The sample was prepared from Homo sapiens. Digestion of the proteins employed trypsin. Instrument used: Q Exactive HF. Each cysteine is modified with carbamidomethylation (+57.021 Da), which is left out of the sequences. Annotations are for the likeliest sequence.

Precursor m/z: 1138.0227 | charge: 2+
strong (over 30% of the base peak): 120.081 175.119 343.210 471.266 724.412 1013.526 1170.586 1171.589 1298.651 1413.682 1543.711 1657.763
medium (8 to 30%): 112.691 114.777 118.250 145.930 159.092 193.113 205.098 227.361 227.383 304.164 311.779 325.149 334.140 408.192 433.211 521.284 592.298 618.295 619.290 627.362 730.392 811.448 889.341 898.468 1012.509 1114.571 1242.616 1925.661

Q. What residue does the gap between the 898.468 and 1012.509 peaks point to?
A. That is a gap of 114.041, so it matches asparagine (N) (residue mass 114.043).

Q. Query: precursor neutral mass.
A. The m/z less the proton mass (1.00728), all multiplied by 2, is 2274.031 Da.

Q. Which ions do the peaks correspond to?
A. immonium F 120.081, immonium W 159.092, y(1) 175.119, internal GF 205.098, b(3) 304.164, internal GFE 334.140, y(3) 343.210, b(4) 433.211, y(4) 471.266, b(5) 619.290, y(6) 627.362, y(7) 724.412, y(8) 811.448, y(9) 898.468, y(10) 1012.509, y(12) 1170.586, y(14) 1298.651, y(15) 1413.682

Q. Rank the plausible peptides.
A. VGFEWNEDGAGTNSSPGVQPAR, 99%

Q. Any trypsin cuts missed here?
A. It has none.

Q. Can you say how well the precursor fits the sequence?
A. That is an error of +0.3 ppm, since the calculated m/z is 1138.0223.